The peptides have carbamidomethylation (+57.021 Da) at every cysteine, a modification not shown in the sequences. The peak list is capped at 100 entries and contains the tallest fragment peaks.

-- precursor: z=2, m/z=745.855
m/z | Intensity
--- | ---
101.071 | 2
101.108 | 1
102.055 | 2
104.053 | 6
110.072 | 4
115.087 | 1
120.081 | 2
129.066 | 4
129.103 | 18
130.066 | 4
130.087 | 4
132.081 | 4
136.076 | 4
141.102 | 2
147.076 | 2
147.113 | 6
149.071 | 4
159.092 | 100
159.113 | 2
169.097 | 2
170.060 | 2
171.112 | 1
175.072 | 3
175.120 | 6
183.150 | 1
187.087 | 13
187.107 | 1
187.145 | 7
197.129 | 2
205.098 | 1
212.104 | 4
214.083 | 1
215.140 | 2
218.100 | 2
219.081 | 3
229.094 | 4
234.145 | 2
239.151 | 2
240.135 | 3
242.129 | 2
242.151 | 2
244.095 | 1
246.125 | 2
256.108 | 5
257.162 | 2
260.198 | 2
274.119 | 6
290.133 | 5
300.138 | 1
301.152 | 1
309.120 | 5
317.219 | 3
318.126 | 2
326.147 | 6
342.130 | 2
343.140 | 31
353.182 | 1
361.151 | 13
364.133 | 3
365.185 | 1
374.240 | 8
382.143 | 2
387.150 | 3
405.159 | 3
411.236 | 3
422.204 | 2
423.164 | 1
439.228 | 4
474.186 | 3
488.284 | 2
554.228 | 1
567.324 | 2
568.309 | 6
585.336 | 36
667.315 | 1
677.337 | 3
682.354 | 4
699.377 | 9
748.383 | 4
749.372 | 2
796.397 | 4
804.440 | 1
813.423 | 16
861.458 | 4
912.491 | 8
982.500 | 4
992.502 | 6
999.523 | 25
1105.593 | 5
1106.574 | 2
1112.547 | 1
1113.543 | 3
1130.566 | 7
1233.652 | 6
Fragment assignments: 147.113 y1 | 260.198 y2 | 317.219 y3 | 374.240 y4 | 488.284 y5 | 585.336 y6 | 699.377 y7 | 813.423 y8 | 912.491 y9 | 999.523 y10 | 1130.566 y11 | 175.072 b2 | 361.151 b3 | 129.103 y1-H2O | 130.087 y1-NH3 | 568.309 y6-NH3 | 682.354 y7-NH3 | 796.397 y8-NH3 | 982.500 y10-NH3 | 1112.547 y11-H2O | 1113.543 y11-NH3 | 343.140 b3-H2O | 474.186 b4-H2O | 147.076 a2 | 159.113 internal SV-CO | 169.097 internal SV-H2O | 171.112 internal GI | 187.107 internal SV | 212.104 internal NP | 219.081 internal MS | 229.094 internal NN | 246.125 internal SW-CO | 256.108 internal SW-H2O | 274.119 internal SW | 290.133 internal WM-CO | 301.152 internal SVN | 318.126 internal WM | 326.147 internal NNP | 387.150 internal SWM-H2O | 405.159 internal SWM | 439.228 internal PNGGI | 101.108 immonium K | 104.053 immonium M | 159.092 immonium W
Call: SSWMSVNNPNGGIK
Estimated confidence: secure, 99%
Competing matches: nothing close
Mods: none
Molecular formula: C63H99N19O21S
Monoisotopic mass: 1489.6984 Da
Bonds covered: 12 of 13
Protein: ERP1 protein (NCU04003, Q1K620)
Position in protein: 111-124
Measured neutral mass: 1489.695 Da
Residues the ladder does not order: none

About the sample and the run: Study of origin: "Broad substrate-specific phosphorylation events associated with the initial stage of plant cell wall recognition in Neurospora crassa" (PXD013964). The sample comes from Neurospora crassa. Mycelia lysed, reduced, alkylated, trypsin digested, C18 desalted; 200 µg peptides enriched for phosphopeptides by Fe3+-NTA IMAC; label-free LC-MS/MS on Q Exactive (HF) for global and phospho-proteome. Recorded for this sample: strain: FGSC 2489; genotype: wild type; medium: Vogel's salts, pre-grown on 2% sucrose; treatment: D-galacturonic acid + L-rhamnose; dose: 1 mM each; time: 2 minute. Cleavage enzyme: trypsin.